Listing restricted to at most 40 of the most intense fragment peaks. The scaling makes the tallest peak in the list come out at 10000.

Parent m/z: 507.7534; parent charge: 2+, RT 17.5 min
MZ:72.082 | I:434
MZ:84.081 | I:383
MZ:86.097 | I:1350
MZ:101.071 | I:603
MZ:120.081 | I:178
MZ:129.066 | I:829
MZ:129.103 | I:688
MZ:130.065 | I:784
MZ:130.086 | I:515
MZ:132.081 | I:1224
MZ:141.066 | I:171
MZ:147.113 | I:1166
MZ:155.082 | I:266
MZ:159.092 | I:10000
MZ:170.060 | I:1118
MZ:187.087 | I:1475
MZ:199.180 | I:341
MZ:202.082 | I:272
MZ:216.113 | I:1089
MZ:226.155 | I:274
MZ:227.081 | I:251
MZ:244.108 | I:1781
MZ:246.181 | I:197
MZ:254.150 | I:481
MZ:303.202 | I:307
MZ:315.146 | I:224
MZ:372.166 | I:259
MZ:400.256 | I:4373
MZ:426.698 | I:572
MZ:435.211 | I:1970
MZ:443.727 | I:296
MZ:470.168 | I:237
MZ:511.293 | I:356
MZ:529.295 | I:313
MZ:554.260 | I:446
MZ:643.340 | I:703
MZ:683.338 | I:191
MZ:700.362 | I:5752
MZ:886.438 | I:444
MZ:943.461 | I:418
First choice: AGWGNEPGVK
Posterior probability: 0.85
Alternatives: AGWGDQPGVK (0.10)
Chemical formula: C45H67N13O14; Calculated monoisotopic mass: 1013.4930 Da; Mass error: -0.8 ppm; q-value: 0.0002; Protein: Uncharacterized protein (MXAN_6084, Q1CZF4); Position in protein: 104-113; Species: Myxococcus xanthus; Order taken from the database: none
Identified fragments under the best match:
mz,ion
72.08,imm. V
84.08,imm. K-NH3
101.07,a2
129.07,b2
129.10,y1-H2O
130.09,y1-NH3
147.11,y1
155.08,internal PG
159.09,imm. W
216.11,internal GW-CO
244.11,internal GW
246.18,y2
254.15,internal PGV
303.20,y3
315.15,b3
372.17,b4
400.26,y4
435.21,y8-NH3++
443.73,y8++
511.29,y5-H2O
529.30,y5
643.34,y6
683.34,y7-NH3
700.36,y7
886.44,y8
943.46,y9

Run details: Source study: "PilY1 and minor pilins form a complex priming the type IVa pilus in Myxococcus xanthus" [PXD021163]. The sample comes from Myxococcus xanthus DK 1622. Conditions of this sample: strain: DK1622 derivative. Enzymatic digestion was performed using trypsin. Instrument | Q Exactive.